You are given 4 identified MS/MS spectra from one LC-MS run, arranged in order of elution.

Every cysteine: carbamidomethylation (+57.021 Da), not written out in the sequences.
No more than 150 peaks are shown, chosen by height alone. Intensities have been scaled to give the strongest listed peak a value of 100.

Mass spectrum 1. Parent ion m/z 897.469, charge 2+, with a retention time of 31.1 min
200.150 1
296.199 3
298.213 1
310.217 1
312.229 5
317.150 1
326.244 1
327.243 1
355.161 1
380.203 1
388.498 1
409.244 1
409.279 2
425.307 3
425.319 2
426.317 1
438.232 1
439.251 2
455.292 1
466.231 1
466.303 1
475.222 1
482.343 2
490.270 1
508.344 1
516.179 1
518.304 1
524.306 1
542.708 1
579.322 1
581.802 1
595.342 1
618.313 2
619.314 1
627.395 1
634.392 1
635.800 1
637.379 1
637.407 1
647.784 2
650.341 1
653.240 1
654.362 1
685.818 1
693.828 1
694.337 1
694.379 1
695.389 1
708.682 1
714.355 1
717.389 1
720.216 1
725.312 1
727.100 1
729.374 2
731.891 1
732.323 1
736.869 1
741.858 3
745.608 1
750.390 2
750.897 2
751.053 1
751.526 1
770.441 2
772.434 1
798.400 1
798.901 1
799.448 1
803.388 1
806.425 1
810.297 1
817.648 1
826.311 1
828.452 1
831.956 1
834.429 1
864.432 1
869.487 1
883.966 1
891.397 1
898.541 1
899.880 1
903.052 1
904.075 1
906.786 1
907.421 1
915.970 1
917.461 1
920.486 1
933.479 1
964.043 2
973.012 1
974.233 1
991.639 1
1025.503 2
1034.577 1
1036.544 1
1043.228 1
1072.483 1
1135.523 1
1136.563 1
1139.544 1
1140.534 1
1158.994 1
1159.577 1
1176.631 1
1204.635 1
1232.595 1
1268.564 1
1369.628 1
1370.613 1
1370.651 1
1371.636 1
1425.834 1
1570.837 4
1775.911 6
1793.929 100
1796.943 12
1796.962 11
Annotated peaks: b3 = 312.229 | b4 = 425.307 | b5-H2O = 508.344 | y5 = 618.313 | y5 isotope = 619.314 | y6 = 717.389 | y13²⁺ = 741.858 | b7 = 770.441 | y14²⁺ = 798.400 | y14²⁺ isotope = 798.901 | y10 = 1139.544 | b11 = 1176.631 | y11 = 1268.564 | y12 = 1369.628 | p = 1793.929
Best hit: VVILTEDGSYVERAKD, 0.90
Modifications: none | Calculated mass: 1792.9207 Da | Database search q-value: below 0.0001 | Source protein: Elongation factor P (efp, B8H1A0) | Order not shown by the fragments: G8-Y10, E12-D16

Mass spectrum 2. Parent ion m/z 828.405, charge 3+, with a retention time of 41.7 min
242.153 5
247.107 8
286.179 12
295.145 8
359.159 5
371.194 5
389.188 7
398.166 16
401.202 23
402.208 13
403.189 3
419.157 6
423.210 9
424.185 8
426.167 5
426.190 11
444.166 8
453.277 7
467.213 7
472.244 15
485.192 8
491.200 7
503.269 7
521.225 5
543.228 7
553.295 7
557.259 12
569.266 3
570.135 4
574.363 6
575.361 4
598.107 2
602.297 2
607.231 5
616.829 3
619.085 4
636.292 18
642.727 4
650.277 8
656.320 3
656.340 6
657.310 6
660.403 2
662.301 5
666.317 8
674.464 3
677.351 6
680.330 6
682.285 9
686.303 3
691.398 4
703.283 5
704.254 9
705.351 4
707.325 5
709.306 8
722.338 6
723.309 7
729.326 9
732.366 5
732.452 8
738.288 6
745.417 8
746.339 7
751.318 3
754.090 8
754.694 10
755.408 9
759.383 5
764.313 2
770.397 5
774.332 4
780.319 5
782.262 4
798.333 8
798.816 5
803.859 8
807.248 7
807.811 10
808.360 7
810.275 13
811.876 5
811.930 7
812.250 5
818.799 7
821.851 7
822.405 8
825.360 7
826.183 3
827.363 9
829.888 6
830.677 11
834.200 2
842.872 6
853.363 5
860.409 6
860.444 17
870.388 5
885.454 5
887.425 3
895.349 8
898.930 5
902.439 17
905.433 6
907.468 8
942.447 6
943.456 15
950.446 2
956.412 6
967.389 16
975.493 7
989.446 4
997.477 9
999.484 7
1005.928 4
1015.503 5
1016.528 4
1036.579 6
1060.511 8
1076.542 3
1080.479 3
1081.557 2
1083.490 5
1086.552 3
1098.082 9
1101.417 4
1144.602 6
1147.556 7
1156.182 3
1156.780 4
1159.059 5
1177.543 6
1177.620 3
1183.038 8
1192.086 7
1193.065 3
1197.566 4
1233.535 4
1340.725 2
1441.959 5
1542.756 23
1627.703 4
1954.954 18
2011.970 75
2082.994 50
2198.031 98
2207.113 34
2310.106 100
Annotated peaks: b3 = 286.179 | internal-ALDA = 371.194 | b4 = 401.202 | b4 isotope = 402.208 | b5 = 472.244 | internal-DEYI = 521.225 | y11²⁺ = 616.829 | y7 = 745.417 | p-H2O³⁺ = 822.405 | y8 = 860.444 | y16²⁺ = 942.447 | y18-H2O²⁺ = 997.477 | b20-NH3²⁺ = 1060.511 | y10-H2O = 1086.552 | y21-NH3²⁺ = 1147.556 | b12-H2O = 1233.535 | y17 = 1954.954 | y18 = 2011.970 | y19 = 2082.994 | y20 = 2198.031
Best hit: TALDAGADEYIMKPFDGDIIEAK, 0.90
Modifications: none | Calculated mass: 2482.1938 Da | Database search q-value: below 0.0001 | Source protein: Chemotaxis receiver domain protein CheYIV (CCNA_03585, A0A0H3CFC3) | Order not shown by the fragments: T1-L3, D8-M12, K13-F15, G17-K23

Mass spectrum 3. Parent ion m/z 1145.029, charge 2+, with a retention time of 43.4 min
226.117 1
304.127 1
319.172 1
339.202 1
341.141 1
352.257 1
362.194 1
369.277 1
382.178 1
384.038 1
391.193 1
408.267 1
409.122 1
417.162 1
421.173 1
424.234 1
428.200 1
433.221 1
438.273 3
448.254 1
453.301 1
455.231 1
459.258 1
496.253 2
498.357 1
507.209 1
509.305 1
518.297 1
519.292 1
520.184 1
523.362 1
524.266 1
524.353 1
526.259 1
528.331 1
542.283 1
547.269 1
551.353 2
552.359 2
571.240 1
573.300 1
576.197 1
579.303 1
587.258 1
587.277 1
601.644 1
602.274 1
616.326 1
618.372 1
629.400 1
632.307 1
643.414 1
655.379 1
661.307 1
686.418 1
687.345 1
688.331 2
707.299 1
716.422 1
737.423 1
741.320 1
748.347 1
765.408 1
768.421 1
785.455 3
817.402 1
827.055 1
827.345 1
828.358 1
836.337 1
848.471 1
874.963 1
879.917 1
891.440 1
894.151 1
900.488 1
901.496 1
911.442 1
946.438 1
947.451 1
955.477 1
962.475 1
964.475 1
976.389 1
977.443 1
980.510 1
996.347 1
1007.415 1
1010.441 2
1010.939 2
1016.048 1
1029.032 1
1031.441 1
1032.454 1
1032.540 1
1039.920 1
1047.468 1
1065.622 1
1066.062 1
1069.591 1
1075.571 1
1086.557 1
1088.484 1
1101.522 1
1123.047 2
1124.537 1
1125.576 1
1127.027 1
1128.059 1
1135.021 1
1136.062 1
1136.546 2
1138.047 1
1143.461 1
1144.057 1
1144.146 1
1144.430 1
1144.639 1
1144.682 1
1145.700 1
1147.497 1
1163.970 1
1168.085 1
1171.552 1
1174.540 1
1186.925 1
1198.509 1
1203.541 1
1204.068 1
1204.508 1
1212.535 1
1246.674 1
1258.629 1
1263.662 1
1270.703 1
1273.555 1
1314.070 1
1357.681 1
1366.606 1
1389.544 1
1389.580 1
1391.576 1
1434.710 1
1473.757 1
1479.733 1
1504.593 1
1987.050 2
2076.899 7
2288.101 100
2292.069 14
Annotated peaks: b5 = 438.273 | y4 = 496.253 | a6 = 523.362 | b6 = 551.353 | b8 = 785.455 | y7 = 827.345 | b9 = 900.488 | b9 isotope = 901.496 | y18²⁺ = 1010.441 | y18²⁺ isotope = 1010.939 | y9 = 1031.441 | y9 isotope = 1032.454 | b10 = 1086.557 | y20²⁺ = 1088.484 | b11-H2O = 1125.576 | y12 = 1389.580 | y13 = 1504.593 | y19 = 2076.899
Best hit: LVGPALYADWGDGFSEDSYAR, 0.90
Modifications: none | Calculated mass: 2288.0386 Da | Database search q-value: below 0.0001 | Source protein: Glycosyltransferase family 99 protein WbsX (CCNA_00669, A0A0H3C4C1) | Order not shown by the fragments: P4-A5, Y7-A8, G11-D12, G13-F14, S15-D17, S18-R21

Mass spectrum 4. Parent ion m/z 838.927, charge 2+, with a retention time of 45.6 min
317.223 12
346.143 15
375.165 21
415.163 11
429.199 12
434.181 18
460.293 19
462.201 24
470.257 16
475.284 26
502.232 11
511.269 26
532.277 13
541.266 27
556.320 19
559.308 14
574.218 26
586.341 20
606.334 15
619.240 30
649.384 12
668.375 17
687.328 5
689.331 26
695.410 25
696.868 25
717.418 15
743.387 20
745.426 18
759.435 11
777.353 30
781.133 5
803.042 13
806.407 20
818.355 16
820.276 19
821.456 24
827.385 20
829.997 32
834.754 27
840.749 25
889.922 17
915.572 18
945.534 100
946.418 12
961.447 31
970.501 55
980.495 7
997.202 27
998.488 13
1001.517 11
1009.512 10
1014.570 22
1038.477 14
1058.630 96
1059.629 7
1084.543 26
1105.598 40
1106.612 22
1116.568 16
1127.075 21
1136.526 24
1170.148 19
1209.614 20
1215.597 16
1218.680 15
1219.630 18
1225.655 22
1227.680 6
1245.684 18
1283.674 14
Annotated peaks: y3 = 317.223 | b4-H2O = 415.163 | y5 = 475.284 | b6 = 619.240 | y7 = 717.418 | y9 = 945.534 | y10 = 1058.630 | y10 isotope = 1059.629 | y12-NH3 = 1227.680
Best hit: DGLM[Oxidation]GEIDIIEGTLGK, 0.90
Modifications: oxidation on M4 | Calculated mass: 1675.8339 Da | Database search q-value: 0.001 | Source protein: 5-aminolevulinate synthase (CCNA_01417, A0A0H3C6H4) | Order not shown by the fragments: D1-E6, D8-I9, I10-E11, G12-T13, L14-K16

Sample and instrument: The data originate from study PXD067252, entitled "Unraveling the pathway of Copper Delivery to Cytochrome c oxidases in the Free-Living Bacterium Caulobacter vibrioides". The sample derives from Caulobacter vibrioides NA1000. The sample: strain: NA1000; material: whole cells. The proteins were cleaved with trypsin. Instrument for these spectra: timsTOF Pro.